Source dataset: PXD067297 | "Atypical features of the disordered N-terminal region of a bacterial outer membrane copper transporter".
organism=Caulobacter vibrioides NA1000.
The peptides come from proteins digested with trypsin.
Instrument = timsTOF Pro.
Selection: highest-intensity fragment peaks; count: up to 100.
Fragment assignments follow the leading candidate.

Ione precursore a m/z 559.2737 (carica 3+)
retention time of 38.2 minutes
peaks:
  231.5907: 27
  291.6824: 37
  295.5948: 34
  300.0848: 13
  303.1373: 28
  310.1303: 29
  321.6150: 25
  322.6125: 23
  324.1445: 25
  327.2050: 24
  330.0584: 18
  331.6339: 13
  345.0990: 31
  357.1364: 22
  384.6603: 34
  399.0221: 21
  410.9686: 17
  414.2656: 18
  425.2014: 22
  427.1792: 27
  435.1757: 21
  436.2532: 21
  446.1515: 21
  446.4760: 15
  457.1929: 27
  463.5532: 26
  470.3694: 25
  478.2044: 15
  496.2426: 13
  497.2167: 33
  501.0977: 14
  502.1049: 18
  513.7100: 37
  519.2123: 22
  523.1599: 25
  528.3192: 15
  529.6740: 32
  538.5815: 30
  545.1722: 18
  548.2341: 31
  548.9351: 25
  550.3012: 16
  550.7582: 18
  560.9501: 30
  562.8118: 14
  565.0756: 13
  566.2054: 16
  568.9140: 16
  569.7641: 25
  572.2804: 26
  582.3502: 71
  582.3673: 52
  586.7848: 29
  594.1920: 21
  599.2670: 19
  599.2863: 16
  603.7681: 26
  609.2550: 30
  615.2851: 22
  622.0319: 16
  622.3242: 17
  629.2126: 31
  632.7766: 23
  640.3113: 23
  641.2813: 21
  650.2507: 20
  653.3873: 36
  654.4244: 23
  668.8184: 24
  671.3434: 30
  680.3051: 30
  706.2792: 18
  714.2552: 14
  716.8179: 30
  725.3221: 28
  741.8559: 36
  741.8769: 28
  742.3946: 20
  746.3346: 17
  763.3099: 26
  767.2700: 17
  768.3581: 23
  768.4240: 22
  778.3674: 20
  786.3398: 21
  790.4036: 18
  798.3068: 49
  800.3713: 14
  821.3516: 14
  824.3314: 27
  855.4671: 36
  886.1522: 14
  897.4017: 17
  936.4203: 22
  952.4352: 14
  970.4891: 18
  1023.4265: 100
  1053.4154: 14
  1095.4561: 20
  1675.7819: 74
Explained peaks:
y4: 414.27
y6: 582.37
y6++: 291.68
y7: 653.39
y7++: 327.21
y8: 821.35
b6: 671.34
b7: 742.39
b8: 855.47
b9: 1023.43
b13++: 680.31
y11-H2O++: 550.76
b4-H2O: 427.18
Possible peptides:
#1 GHYSLLAIDAPAPAVK + an iron(III) ion in place of three protons (+52.911 Da) (site open) | 30%
#2 something unlisted | 70%